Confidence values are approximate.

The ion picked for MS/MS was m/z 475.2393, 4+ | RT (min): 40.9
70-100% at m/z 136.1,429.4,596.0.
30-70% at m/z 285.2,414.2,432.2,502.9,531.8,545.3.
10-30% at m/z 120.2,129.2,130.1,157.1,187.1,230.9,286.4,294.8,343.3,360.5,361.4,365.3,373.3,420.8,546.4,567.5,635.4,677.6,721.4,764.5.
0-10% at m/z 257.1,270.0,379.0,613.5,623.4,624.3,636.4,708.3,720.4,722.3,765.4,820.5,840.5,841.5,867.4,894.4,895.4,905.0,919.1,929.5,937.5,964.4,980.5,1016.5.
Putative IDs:
1. HFFLYGEFPGDERRK (near certain)
Modifications: none
Theoretical neutral mass: 1896.9271 Da
Precursor mass error: +0.5 ppm
Protein match: DNA repair protein XRCC1 (XRCC1, P18887)
Residues: 547-561
Protein's organism: Homo sapiens
Labelled peaks: y10++ at 596.0 | immonium Y at 136.1 | y7++ at 429.4 | y8++ at 502.9 | b4 at 545.3 | b3 at 432.2 | b3-H2O at 414.2 | b2 at 285.2 | y4++ at 294.8 | y1-H2O at 129.2 | y9++ at 567.5 | b4 isotope at 546.4 | y11++ at 677.6 | immonium F at 120.2 | a2 at 257.1 | b12++ at 720.4 | b7 at 894.4 | b5 at 708.3 | b14-H2O++ at 867.4

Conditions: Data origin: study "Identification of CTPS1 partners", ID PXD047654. The sample under study is from Homo sapiens. Conditions of this sample: strain: HEK293T; material: cells; extract: GFP-Trap immunoprecipitate, on-bead tryptic digest. Digestion: trypsin. Instrument: Orbitrap Fusion (fragmentation by HCD). Fragments were measured at unit resolution, so match them within 0.5 m/z.